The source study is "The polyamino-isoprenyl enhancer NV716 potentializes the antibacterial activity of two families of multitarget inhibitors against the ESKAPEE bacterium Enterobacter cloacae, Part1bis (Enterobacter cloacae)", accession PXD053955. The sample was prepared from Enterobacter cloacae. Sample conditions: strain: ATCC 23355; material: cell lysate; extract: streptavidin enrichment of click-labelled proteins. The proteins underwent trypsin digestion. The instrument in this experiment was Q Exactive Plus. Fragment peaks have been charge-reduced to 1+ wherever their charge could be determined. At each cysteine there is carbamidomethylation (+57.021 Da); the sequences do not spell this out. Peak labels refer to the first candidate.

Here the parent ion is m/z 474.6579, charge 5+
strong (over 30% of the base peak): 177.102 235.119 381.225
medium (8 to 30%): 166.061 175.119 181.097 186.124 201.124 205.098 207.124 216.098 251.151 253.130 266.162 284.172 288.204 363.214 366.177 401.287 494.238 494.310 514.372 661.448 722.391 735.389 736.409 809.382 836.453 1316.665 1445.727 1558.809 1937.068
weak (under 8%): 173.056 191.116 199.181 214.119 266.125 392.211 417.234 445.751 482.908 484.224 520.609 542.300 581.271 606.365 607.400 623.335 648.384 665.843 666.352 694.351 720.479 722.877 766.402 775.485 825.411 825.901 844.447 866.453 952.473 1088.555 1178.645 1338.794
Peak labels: {"y2": 284.172, "y3": 381.225, "y3²⁺": 191.116, "y4": 494.310, "y5": 607.400, "y6": 720.479, "y16": 1937.068, "y18³⁺": 722.391, "b2": 205.098, "y2-H2O": 266.162, "y3-H2O": 363.214, "y11-H2O": 1338.794, "a2": 177.102, "int. DIH": 366.177, "int. DIHQ": 494.238}
Peptide call: GFDIHQLSDEKIHELIIPHK
Confidence in the match: 0.90
Other candidates: none found
Calculated monoisotopic mass: 2368.2539 Da
Error: -0.3 ppm
Intensity explained: 41%
Bond coverage: 7 of 19
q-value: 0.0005
Protein match: DEAD/DEAH box helicase family protein (HWQ14_10605, A0A7H8UE78)
Measured neutral mass: 2368.253 Da
Stretches of unproven order: G1-F2, D3-I4, H5-E14, H19-K20